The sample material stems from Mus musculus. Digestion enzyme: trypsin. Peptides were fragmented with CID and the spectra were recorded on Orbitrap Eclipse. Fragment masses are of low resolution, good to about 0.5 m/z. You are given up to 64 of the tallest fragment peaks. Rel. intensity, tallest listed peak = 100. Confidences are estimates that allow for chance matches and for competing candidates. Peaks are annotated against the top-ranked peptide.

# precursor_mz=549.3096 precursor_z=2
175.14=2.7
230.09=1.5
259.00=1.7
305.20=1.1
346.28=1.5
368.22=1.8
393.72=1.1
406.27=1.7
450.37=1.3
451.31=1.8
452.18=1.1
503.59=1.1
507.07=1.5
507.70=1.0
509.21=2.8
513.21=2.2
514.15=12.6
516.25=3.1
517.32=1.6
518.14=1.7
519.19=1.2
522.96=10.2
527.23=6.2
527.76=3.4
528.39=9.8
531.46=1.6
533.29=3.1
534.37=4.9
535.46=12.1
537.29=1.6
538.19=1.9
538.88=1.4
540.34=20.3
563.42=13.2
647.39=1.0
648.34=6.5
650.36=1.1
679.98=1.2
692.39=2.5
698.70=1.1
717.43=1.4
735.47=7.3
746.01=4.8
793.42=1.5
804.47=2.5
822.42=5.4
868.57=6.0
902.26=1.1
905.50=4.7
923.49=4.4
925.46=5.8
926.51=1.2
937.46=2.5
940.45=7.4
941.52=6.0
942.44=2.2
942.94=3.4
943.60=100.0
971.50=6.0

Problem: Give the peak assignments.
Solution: 175.14 is y1 +R; 563.42 is y5; 692.39 is y6 +E; 535.46 is b2 +[+304.2071]-TE; 648.34 is b3 +I; 735.47 is b4 +S; 822.42 is b5 +S; 923.49 is b6 +T; 804.47 is b5-H2O; 905.50 is b6-H2O; 540.34 is precursor-H2O++

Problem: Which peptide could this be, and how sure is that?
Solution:
* [+304.2071]-TEISSTR (confident)

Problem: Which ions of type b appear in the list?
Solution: b2, b3, b4, b5 and b6.

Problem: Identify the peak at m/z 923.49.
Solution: Identity of m/z 923.49: b6 - the first 6 residues (TEISST), charge 1+.

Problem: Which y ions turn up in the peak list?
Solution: y1, y5 and y6.

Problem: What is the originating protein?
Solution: Sarcolemmal membrane-associated protein (Slmap, Q3URD3), residues 585 to 591.